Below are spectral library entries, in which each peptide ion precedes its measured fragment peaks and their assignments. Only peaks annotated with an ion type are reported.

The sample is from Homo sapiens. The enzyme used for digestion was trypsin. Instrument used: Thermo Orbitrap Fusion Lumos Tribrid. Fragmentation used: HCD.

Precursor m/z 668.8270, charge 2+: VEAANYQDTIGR
(102.055,79) E immonium
(115.086,73) int. AA-CO
(136.075,90) Y immonium
(143.081,59) int. AA
(158.092,36) y1-NH3+
(173.092,52) int. EA-CO
(175.118,134) y1+
(183.076,30) int. EA-H2O
(186.087,64) int. AN
(201.087,53) int. EA
(201.123,761) a2+
(215.114,37) y2-NH3+
(229.118,999) b2+
(232.140,260) y2+
(244.092,36) int. QD
(250.118,66) int. NY-CO
(257.124,83) int. AAN
(272.124,41) int. EAA
(278.113,43) int. NY
(292.130,33) int. YQ
(300.155,428) b3+
(328.197,28) y3-NH3+
(343.198,32) a4+
(345.224,106) y3+
(349.151,37) int. ANY
(371.191,35) b4+
(406.172,34) int. NYQ
(407.155,28) int. YQD
(420.189,33) int. AANY
(446.272,528) y4+
(468.208,69) b5-NH3+
(543.289,38) y5-H2O+
(544.274,43) y5-NH3+
(561.298,394) y5+
(671.347,71) y6-H2O+
(672.331,151) y6-NH3+
(689.357,579) y6+
(835.395,26) y7-NH3+
(852.420,515) y7+
(949.434,106) y8-NH3+
(966.461,447) y8+
(1020.476,46) y9-NH3+
(1037.499,269) y9+
(1091.511,38) y10-NH3+
(1108.536,363) y10+
(1237.581,49) y11+
Reliability: 99%